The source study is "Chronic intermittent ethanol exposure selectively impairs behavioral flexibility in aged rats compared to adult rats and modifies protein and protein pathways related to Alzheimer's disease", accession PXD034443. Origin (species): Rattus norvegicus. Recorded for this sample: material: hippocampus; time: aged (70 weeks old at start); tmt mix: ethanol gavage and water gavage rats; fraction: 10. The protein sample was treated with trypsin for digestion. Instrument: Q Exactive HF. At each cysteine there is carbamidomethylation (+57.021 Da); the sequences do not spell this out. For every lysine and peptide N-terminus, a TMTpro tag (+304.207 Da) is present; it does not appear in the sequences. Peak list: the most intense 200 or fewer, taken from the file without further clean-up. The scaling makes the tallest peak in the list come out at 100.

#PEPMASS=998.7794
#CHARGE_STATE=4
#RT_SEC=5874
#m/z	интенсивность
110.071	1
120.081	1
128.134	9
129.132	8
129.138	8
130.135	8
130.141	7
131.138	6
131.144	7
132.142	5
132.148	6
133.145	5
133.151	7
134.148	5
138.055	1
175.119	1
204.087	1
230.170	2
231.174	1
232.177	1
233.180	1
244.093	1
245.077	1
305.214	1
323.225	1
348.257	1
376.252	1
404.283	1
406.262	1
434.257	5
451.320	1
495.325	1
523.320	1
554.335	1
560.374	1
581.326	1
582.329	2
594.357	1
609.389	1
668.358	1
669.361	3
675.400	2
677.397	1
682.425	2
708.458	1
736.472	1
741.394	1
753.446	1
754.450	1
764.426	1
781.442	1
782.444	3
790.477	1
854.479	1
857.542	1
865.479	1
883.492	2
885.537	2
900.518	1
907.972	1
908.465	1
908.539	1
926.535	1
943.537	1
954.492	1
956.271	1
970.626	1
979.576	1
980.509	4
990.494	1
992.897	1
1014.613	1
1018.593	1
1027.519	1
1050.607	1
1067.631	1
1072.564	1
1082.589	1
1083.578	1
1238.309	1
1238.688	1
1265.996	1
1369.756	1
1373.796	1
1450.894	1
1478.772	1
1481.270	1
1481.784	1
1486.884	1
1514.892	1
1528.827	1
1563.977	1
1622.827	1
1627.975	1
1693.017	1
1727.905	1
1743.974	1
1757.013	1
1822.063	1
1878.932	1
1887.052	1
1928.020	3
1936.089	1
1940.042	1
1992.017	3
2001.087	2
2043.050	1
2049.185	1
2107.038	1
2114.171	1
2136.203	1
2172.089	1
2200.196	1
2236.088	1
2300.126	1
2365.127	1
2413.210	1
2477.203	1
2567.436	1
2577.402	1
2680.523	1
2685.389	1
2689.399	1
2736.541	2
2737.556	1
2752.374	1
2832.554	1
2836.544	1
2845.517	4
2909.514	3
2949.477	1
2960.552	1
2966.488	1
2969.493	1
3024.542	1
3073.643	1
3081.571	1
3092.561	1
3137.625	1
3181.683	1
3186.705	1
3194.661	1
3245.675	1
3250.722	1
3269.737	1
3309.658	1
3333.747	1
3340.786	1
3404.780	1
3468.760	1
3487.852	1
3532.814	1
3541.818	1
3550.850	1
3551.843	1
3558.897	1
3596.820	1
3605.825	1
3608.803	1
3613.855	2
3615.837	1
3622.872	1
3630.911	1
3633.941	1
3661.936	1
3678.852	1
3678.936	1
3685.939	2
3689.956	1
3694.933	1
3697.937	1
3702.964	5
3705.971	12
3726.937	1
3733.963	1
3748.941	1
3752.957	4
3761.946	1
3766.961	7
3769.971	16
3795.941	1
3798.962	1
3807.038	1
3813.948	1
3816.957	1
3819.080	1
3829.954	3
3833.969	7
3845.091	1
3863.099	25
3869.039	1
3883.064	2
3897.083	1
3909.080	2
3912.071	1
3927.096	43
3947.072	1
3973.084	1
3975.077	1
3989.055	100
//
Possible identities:
  AFAM(ox)IIDKLEEDISSSM(ox)TNSTAASRPPVTLR	60%
Precursor neutral mass: 3991.088 Da
Annotated peaks: [(175.119, "y1"), (682.425, "y6"), (1067.631, "y10"), (1369.756, "y13"), (1878.932, "y18"), (1992.017, "y19"), (2107.038, "y20"), (2236.088, "y21"), (2365.127, "y22"), (376.252, "b1"), (523.320, "b2"), (594.357, "b3"), (741.394, "b4"), (854.479, "b5"), (1082.589, "b7"), (1514.892, "b8"), (1627.975, "b9"), (1757.013, "b10"), (943.537, "b11(2+)"), (2001.087, "b12"), (2114.171, "b13"), (908.539, "y8-NH3"), (979.576, "y9-NH3"), (1050.607, "y10-NH3"), (1238.688, "y12-NH3"), (1727.905, "y17-CH4SO"), (1928.020, "y19-CH4SO"), (2043.050, "y20-CH4SO"), (2172.089, "y21-CH4SO"), (677.397, "b4-CH4SO"), (790.477, "b5-CH4SO"), (1018.593, "b7-CH4SO"), (1450.894, "b8-CH4SO"), (1563.977, "b9-CH4SO"), (1693.017, "b10-CH4SO"), (1822.063, "b11-CH4SO"), (348.257, "a1"), (495.325, "a2"), (120.081, "Imm-F"), (305.214, "whole tag"), (128.134, "reporter"), (129.132, "reporter"), (129.138, "reporter"), (130.135, "reporter"), (130.141, "reporter"), (131.138, "reporter"), (131.144, "reporter"), (132.142, "reporter"), (132.148, "reporter"), (133.145, "reporter"), (133.151, "reporter"), (134.148, "reporter")]